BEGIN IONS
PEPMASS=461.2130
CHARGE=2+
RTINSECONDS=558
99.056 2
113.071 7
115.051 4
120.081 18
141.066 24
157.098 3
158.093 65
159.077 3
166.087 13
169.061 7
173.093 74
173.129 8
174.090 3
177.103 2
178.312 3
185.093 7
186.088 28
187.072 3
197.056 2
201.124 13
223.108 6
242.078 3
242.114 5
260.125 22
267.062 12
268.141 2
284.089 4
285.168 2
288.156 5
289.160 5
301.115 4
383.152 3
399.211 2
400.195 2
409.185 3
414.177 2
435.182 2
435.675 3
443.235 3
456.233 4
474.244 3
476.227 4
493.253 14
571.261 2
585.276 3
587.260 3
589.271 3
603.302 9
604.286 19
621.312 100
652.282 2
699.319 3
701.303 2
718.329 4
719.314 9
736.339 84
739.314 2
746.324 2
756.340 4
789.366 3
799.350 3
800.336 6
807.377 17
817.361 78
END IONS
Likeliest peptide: NADQRNGF
Confidence: 0.99
PTMs: none
Elemental formula: C37H56N14O14
Calculated monoisotopic mass: 920.4100 Da
Error: +1.5 ppm
Matched intensity: 56%
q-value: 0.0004
From protein: Immunoglobulin G-binding protein A (spa, P38507)
Residues: 57-64
Protein's organism: Staphylococcus aureus
Measured neutral mass: 920.411 Da
Residues whose order the peaks leave open: none
Peak identities: 166.087 (y1), 223.108 (y2), 493.253 (y4), 621.312 (y5), 736.339 (y6), 807.377 (y7), 186.088 (b2), 301.115 (b3), 585.276 (b5), 699.319 (b6), 756.340 (b7), 476.227 (y4-NH3), 604.286 (y5-NH3), 718.329 (y6-H2O), 719.314 (y6-NH3), 789.366 (y7-H2O), 169.061 (b2-NH3), 284.089 (b3-NH3), 739.314 (b7-NH3), 158.093 (a2), 159.077 (internal AD-CO), 187.072 (internal AD), 285.168 (internal QR), 399.211 (internal QRN), 400.195 (internal DQR), 456.233 (internal QRNG), 120.081 (immonium F)

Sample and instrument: In terms of species, the sample is from Homo sapiens. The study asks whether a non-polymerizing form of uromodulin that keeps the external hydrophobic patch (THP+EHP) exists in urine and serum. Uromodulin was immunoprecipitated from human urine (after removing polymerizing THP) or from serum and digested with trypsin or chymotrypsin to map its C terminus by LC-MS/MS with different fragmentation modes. Digestion of the proteins employed chymotrypsin. Fragmentation mode: HCD.